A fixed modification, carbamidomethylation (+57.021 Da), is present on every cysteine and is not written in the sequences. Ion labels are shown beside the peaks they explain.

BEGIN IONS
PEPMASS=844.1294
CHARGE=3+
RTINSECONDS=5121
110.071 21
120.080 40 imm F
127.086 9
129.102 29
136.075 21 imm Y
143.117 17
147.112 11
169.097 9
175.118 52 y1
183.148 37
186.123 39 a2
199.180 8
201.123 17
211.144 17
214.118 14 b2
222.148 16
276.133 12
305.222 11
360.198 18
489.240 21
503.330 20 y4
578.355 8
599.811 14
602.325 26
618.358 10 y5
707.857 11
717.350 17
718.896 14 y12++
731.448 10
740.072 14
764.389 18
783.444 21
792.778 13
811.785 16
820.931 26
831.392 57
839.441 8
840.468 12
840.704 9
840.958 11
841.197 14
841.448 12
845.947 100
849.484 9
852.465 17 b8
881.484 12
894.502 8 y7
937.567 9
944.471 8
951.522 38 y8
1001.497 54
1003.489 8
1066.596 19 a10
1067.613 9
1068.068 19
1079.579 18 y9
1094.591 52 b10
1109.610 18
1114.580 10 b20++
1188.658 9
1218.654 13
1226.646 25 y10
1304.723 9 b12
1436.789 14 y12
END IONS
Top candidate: NVGTRPINLEPIFQGYIDSLKR
Match probability: 0.99
Calculated monoisotopic mass: 2529.3704 Da
Precursor mass error: -1.6 ppm
Bonds covered: 11 of 21
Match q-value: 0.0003
Species: Homo sapiens
Termini: one end was not made by the enzyme

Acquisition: Taxon: Homo sapiens. The sample: strain: Expi293F; material: purified recombinant PBAF complex bound to acetylated nucleosome; treatment: DSS cross-linking with ADP-BeF3. Cleavage enzyme: trypsin. Setup: Q Exactive, HCD.